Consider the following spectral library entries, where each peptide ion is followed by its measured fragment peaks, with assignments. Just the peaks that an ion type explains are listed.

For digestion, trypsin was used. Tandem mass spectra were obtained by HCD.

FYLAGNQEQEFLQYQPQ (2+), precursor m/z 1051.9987
- 101.072,3 "immonium Q"
- 120.081,6 "immonium F"
- 130.050,6 "y1-NH3"
- 136.076,6 "immonium Y"
- 147.077,24 "y1"
- 227.103,5 "y2-NH3"
- 242.151,3 "int LQ"
- 244.129,100 "y2"
- 258.109,1 "int QE"
- 283.144,2 "a2"
- 292.130,3 "int QY"
- 311.139,4 "b2"
- 354.178,5 "y3-H2O"
- 355.161,6 "y3-NH3"
- 372.191,2 "y3"
- 389.219,1 "int FLQ"
- 420.187,2 "int QYQ"
- 424.225,2 "b3"
- 500.215,1 "int NQEQ"
- 666.338,2 "b6"
- 777.360,1 "b7-NH3"
- 794.387,1 "b7"
- 906.409,1 "b8-NH3"
- 923.435,2 "b8"
- 1034.481,1 "y8-H2O"
- 1163.521,2 "b10-NH3"
- 1180.527,3 "b10"
- 1327.596,2 "b11"
Confidence in the match: 99%

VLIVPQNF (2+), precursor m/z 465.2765
- 101.072,7 "immonium Q"
- 120.081,100 "immonium F"
- 166.087,19 "y1"
- 185.165,41 "a2"
- 213.160,62 "b2"
- 263.102,13 "y2-NH3"
- 280.129,6 "y2"
- 310.213,6 "int IVP"
- 326.244,30 "b3"
- 340.162,13 "int PQN"
- 425.311,8 "b4"
- 488.215,11 "y4-NH3"
- 505.242,34 "y4"
Confidence in the match: 98%